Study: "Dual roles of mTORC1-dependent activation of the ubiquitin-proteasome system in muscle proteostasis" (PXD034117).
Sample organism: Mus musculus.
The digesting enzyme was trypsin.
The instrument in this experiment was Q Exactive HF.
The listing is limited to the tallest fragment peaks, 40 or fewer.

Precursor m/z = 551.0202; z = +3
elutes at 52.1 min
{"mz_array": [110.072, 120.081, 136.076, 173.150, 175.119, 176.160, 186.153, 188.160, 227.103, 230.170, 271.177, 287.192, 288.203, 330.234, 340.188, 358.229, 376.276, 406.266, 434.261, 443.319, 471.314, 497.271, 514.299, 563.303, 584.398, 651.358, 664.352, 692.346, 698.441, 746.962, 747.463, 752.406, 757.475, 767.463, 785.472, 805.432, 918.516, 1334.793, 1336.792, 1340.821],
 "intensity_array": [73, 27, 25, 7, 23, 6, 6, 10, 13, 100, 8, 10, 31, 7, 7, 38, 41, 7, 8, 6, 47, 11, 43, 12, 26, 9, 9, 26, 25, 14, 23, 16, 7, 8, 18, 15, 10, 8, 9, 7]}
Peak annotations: 376.276 = y1, 287.192 = b1, 434.261 = b2, 563.303 = b3, 692.346 = b4, 805.432 = b5, 918.516 = b6, 406.266 = a2, 664.352 = a4, 120.081 = immonium F, 230.170 = whole tag
Sequence: (+229.16)-GFEEIIK(+229.16)K(+229.16), 99%
Modifications: a TMT 6/10/11-plex tag on the N-terminus, a TMT 6/10/11-plex tag on K7 and a TMT 6/10/11-plex tag on K8
Calculated mass: 1650.0325 Da
Error: +3.8 ppm
Share of listed intensity explained: 33%
Stretches of unproven order: none
Looks chimeric with: (+229.16)-QLLNSITHPEIR [z=3] - 175.119 = y1, 288.203 = y2, 471.314 = b2, 514.299 = y4, 584.398 = b3, 651.358 = y5, 698.441 = b4, 752.406 = y6, 785.472 = b5